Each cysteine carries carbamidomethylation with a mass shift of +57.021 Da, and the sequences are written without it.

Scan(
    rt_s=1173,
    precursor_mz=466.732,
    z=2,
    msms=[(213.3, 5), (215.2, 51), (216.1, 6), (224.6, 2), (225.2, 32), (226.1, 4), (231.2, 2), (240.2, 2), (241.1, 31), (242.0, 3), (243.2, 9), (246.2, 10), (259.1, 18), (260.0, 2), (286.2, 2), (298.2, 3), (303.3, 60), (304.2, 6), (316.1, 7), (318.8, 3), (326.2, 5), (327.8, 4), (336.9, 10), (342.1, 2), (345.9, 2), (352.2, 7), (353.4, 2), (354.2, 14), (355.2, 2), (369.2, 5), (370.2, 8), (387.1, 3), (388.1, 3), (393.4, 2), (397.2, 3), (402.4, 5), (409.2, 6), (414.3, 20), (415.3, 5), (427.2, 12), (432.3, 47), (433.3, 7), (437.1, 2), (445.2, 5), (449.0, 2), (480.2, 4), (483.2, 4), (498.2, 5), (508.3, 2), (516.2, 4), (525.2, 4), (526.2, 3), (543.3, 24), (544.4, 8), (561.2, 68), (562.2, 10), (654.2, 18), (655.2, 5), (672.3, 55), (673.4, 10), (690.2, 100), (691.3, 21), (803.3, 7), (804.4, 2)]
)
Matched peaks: 246.2 y2 +VK, 303.3 y3 +G, 432.3 y4 +E, 561.2 y5 +E, 690.2 y6 +E, 243.2 b2 +EL, 286.2 y3-NH3, 414.3 y4-H2O, 543.3 y5-H2O, 336.9 y6-H2O++, 225.2 b2-H2O, 354.2 b3-H2O, 483.2 b4-H2O, 215.2 a2, 433.3 y4 13C, 562.2 y5 13C, 691.3 y6 13C
What it could be:
1) ELEEEGVK (prob. 99%)
Formula: C39H65N9O17
From protein: 5-methyltetrahydropteroyltriglutamate--homocysteine methyltransferase (metE, P80877)
Protein positions: 192-199
Organism: Bacillus subtilis
Neutral mass: 931.449 Da

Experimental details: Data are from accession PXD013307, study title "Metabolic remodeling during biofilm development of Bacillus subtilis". Sampled organism(s): Bacillus subtilis subsp. subtilis NCIB 3610 = ATCC 6051 = DSM 10. Enzymatic digestion was performed using trypsin. Fragmentation mode: HCD. Expect fragment mass errors of up to 0.5 m/z.